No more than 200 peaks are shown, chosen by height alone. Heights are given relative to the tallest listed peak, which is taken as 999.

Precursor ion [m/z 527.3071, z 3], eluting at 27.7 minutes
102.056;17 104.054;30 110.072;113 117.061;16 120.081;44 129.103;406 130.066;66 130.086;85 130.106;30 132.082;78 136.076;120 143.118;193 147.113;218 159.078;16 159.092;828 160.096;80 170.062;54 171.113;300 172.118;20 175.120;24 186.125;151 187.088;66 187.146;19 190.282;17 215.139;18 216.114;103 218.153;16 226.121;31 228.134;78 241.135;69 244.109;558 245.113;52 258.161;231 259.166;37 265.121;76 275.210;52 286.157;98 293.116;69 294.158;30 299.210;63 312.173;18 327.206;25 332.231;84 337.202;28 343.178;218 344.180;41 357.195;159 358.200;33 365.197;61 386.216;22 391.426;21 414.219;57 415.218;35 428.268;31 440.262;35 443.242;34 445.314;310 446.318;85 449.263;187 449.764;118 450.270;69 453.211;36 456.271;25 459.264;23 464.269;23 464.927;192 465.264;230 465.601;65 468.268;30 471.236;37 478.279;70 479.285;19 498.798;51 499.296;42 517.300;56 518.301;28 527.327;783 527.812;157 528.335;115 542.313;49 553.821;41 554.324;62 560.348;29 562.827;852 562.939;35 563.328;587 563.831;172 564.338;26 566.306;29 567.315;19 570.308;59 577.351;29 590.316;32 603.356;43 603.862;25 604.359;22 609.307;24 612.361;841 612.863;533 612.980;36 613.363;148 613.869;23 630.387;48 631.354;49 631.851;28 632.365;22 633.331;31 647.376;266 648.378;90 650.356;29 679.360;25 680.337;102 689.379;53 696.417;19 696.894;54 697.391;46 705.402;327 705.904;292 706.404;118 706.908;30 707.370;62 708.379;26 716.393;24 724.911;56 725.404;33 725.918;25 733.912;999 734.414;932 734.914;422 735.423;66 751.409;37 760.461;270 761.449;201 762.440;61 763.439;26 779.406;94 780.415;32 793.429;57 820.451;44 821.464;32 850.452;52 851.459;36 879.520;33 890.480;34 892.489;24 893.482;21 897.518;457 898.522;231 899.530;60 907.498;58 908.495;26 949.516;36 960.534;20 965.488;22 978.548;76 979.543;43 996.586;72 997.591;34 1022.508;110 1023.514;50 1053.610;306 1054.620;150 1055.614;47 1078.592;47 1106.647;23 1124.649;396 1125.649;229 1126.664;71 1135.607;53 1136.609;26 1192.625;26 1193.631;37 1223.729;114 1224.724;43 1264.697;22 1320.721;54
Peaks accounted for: 110.072 = H immonium, 129.103 = y_1-H2O, 130.086 = y_1-NH3, 130.106 = y_1-H2O M+1, 143.118 = a_2, 147.113 = y_1, 159.092 = W immonium, 160.096 = W immonium M+1, 171.113 = b_2, 172.118 = b_2 M+1, 186.125 = GK internal, 216.114 = GW-CO internal, 228.134 = VAG internal, 244.109 = GW internal, 245.113 = GW internal M+1, 258.161 = WV-CO internal, 259.166 = WV-CO internal M+1, 275.210 = y_2, 286.157 = WV internal, 294.158 = GVH internal, 299.210 = LGK internal, 327.206 = VAGV internal, 332.231 = y_3, 343.178 = GWV internal, 344.180 = GWV internal M+1, 357.195 = b_3, 358.200 = b_3 M+1, 365.197 = AGVH internal, 414.219 = GWVA internal, 440.262 = y_8-H2O²⁺, 445.314 = y_4, 446.318 = y_4 M+1, 449.263 = y_8²⁺, 449.764 = y_8²⁺ M+1, 450.270 = y_8²⁺ M+2, 453.211 = HLSD internal, 498.798 = y_9²⁺, 499.296 = y_9²⁺ M+1, 553.821 = y_11-H2O²⁺, 560.348 = y_5, 562.827 = y_11²⁺, 563.328 = y_11²⁺ M+1, 563.831 = y_11²⁺ M+2, 566.306 = b_6-H2O, 603.356 = y_12-H2O²⁺, 603.862 = y_12-H2O²⁺ M+1, 604.359 = y_12-H2O²⁺ M+2, 612.361 = y_12²⁺, 612.863 = y_12²⁺ M+1, 613.363 = y_12²⁺ M+2, 613.869 = y_12²⁺ M+3, 647.376 = y_6, 648.378 = y_6 M+1, 696.894 = y_13-NH3²⁺, 697.391 = y_13-NH3²⁺ M+1, 705.402 = y_13²⁺, 705.904 = y_13²⁺ M+1, 706.404 = y_13²⁺ M+2, 706.908 = y_13²⁺ M+3, 724.911 = y_14-H2O²⁺, 725.404 = y_14-NH3²⁺, 733.912 = y_14²⁺, 734.414 = y_14²⁺ M+1, 734.914 = y_14²⁺ M+2, 760.461 = y_7, 820.451 = b_8, 897.518 = y_8, 898.522 = y_8 M+1, 899.530 = y_8 M+2, 996.586 = y_9, 997.591 = y_9 M+1, 1053.610 = y_10, 1054.620 = y_10 M+1, 1055.614 = y_10 M+2, 1106.647 = y_11-H2O, 1124.649 = y_11, 1125.649 = y_11 M+1
Sequence: IGWVAGVHLSDLGKK
Chance of being right: 99%
Formula: C73H118N20O19
Precursor mass error: +7.1 ppm
Backbone bonds with an ion: 14 of 14
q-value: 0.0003
Neutral mass: 1578.899 Da
Order taken from the database: none

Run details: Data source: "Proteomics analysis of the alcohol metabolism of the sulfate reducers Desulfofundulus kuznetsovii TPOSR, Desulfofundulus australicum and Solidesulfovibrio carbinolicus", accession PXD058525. Sample details: material: cells; genotype: wild type; treatment: electron donor: methanol; dose: 20 mM; medium: sulfate basal medium with cobalt and vitamin B12; time: mid-exponential phase. Digestion of the proteins employed trypsin. Fragment spectra were generated by HCD and measured on Orbitrap Exploris 480.